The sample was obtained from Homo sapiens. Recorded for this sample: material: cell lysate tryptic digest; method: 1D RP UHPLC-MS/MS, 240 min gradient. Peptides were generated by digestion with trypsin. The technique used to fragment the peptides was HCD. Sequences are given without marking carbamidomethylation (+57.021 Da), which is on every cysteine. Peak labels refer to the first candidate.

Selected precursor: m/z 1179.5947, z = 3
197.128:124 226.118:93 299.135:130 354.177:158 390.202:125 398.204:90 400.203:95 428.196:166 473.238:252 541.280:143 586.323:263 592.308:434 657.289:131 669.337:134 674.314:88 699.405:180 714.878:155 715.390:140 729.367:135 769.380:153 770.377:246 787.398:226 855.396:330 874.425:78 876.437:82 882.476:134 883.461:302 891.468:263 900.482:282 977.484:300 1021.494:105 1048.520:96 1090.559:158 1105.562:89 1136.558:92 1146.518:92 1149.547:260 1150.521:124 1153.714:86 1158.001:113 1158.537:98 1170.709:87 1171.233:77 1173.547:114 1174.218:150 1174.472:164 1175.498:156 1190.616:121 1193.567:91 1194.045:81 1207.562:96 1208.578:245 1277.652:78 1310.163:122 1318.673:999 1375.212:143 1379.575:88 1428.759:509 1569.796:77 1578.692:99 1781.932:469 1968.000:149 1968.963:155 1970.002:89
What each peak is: [(592.308, "y5"), (729.367, "y6"), (876.437, "y7"), (977.484, "y8"), (1090.559, "y9"), (1428.759, "y12"), (714.878, "y12^2"), (1781.932, "y16"), (891.468, "y16^2"), (1968.000, "y18"), (1048.520, "y19^2"), (1318.673, "y24^2"), (1375.212, "y25^2"), (1569.796, "y28^2"), (299.135, "b3"), (398.204, "b4"), (674.314, "b6"), (787.398, "b7"), (900.482, "b8"), (1310.163, "y24-NH3^2"), (657.289, "b6-NH3"), (769.380, "b7-H2O"), (770.377, "b7-NH3"), (882.476, "b8-H2O"), (883.461, "b8-NH3"), (197.128, "int PV"), (226.118, "int QP"), (354.177, "int QPQ"), (390.202, "int FEL"), (428.196, "int LPCG"), (473.238, "int PVFE"), (541.280, "int PCGII"), (586.323, "int PVFEL"), (669.337, "int PCGIIQ"), (699.405, "int PVFELL")]
Leading candidate: NSPVFELLPCGIIQGEPGAQPQLITFHPSFNK isolated at M+1, 90%
Calculated monoisotopic mass: 3534.7970 Da; Matched intensity: 68%; Protein: Aladin (AAAS, Q9NRG9); Residues: 435-466; Species: Homo sapiens